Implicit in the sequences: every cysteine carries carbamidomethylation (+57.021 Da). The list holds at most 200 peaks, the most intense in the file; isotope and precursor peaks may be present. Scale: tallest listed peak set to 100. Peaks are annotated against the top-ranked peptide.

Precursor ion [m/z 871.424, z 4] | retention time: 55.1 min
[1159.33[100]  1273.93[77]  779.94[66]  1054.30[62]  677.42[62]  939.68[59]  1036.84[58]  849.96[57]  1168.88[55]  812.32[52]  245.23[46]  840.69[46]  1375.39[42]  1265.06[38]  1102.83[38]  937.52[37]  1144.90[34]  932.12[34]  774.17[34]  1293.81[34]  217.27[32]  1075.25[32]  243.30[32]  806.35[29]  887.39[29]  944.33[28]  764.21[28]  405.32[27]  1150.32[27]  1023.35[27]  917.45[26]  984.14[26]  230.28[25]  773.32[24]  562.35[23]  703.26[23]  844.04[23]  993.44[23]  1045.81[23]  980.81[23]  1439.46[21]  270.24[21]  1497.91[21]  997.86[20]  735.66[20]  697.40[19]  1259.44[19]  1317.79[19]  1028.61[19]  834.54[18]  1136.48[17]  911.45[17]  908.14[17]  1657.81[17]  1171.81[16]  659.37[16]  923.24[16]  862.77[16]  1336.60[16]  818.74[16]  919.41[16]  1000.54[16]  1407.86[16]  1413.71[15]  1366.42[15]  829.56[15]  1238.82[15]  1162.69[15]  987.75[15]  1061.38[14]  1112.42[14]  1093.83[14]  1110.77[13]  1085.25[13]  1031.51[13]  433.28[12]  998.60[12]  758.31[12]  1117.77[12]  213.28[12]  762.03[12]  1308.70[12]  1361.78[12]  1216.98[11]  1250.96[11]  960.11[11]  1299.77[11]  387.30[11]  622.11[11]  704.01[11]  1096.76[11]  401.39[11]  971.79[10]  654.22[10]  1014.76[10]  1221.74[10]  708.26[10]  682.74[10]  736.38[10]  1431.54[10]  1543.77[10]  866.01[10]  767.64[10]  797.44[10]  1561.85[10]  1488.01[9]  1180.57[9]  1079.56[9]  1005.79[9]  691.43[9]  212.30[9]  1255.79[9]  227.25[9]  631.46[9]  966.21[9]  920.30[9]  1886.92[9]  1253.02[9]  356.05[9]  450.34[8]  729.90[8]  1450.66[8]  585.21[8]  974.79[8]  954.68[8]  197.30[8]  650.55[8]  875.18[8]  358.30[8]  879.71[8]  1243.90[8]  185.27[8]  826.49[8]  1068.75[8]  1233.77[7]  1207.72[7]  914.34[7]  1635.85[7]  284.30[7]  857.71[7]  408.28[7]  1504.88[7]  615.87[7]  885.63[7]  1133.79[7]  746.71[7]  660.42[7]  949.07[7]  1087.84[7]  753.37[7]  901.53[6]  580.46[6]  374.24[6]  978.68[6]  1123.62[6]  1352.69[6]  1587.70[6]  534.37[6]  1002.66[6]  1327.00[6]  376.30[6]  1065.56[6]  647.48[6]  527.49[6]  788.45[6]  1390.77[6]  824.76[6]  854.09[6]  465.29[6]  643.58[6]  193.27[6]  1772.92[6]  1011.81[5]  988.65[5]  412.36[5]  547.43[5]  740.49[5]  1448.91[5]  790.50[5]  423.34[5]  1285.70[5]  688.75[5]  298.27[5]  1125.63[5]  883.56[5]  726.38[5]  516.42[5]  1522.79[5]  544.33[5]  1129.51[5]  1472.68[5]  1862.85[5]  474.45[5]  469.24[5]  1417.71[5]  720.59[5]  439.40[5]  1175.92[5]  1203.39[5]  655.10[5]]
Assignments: 1273.93 is b22^2+, 1036.84 is b27^3+, 1168.88 is b20^2+, 1102.83 is b19-H2O^2+, 937.52 is y8, 1075.25 is b28^3+, 944.33 is b16^2+, 230.28 is b2, 980.81 is y17^2+, 919.41 is y8-H2O, 1000.54 is b8, 1061.38 is b18^2+, 762.03 is b13^2+, 1308.70 is b11, 1216.98 is b21^2+, 1299.77 is y23^2+, 920.30 is y8-H2O isotope, 1886.92 is b16, 1635.85 is b14, 885.63 is b7, 376.30 is y3, 1772.92 is b15, 1522.79 is b13, 1129.51 is y10-H2O, 474.45 is b4
First choice: TKPFPWKDGNHTLLHNPHTNPLPDGYEDEL [99%]
Mods: none; Monoisotopic mass: 3481.6691 Da; Matched intensity: 17%; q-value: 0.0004; From protein: Cytochrome c oxidase subunit 6A1, mitochondrial (COX6A1, A0A6J0U242); Position in protein: 86-115; Species: Pogona vitticeps

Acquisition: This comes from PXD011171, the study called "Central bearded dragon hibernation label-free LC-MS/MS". Origin (species): Pogona vitticeps. Enzyme: trypsin. Tandem mass spectra were obtained on Orbitrap Fusion Lumos. Low-resolution MS/MS; allow 0.5 m/z on fragment masses.